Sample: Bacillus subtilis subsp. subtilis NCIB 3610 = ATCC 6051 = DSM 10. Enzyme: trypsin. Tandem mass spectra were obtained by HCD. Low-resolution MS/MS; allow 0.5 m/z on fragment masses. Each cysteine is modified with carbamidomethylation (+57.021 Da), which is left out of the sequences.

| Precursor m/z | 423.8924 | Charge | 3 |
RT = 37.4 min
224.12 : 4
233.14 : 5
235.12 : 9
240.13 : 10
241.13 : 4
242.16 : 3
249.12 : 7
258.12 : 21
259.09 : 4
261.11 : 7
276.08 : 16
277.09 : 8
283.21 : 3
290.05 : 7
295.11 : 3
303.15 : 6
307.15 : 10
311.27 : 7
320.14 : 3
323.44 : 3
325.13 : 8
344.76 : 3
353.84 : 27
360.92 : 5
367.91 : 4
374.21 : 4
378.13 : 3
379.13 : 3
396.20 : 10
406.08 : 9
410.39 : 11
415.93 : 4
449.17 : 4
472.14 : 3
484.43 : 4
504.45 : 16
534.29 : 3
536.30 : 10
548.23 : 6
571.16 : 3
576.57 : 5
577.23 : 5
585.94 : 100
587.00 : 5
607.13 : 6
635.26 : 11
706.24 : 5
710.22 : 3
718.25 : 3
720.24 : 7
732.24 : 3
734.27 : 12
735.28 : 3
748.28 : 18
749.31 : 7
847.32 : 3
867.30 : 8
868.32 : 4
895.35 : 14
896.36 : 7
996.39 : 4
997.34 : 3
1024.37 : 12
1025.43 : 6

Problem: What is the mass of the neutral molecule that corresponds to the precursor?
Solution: Multiplying (m/z − 1.00728) by 3 gives a neutral mass of 1268.655 Da.

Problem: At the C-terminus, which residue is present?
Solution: K = lysine.

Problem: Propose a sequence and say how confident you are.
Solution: {"VYREWLFEK": "99%"}

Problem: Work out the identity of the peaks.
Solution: 235.12 is a2; 258.12 is y2-H2O; 276.08 is y2; 406.08 is y3-NH3; 504.45 is y7 2+; 536.30 is y4; 548.23 is b4; 585.94 is y8 2+; 734.27 is b5; 735.28 is b5 isotope; 847.32 is b6